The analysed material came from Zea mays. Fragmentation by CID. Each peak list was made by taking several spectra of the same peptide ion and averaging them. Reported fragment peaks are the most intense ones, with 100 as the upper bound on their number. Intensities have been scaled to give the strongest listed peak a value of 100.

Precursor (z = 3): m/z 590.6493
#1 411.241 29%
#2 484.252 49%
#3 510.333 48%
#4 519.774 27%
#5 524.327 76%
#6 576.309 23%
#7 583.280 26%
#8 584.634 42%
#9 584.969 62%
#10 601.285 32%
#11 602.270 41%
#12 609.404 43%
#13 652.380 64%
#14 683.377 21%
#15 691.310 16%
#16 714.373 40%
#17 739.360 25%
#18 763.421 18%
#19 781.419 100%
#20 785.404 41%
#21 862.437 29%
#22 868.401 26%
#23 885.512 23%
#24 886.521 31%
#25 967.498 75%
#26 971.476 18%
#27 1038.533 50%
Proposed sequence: QEFLTIAWEQIHVR
Confidence: high, 99%
Modified residues: none | Elemental formula: C82H124N22O22 | Calculated mass: 1768.9261 Da | Cleavages seen: 8 of 13 | Source protein: DNA-directed RNA polymerase subunit beta (rpoB, P16023) | Location: 511-524 | Protein's organism: Zea mays
Peak assignments:
y3+: 411.24
y4+: 524.33
y5+: 652.38
y6+: 781.42
y7+: 967.50
y7++: 484.25
y8+: 1038.53
y8++: 519.77
y9++: 576.31
y11++: 683.38
b5-H2O+: 601.29
b5-NH3+: 602.27
b6-H2O+: 714.37
b7-H2O+: 785.40
precursor-H2O+++: 584.63
precursor-NH3+++: 584.97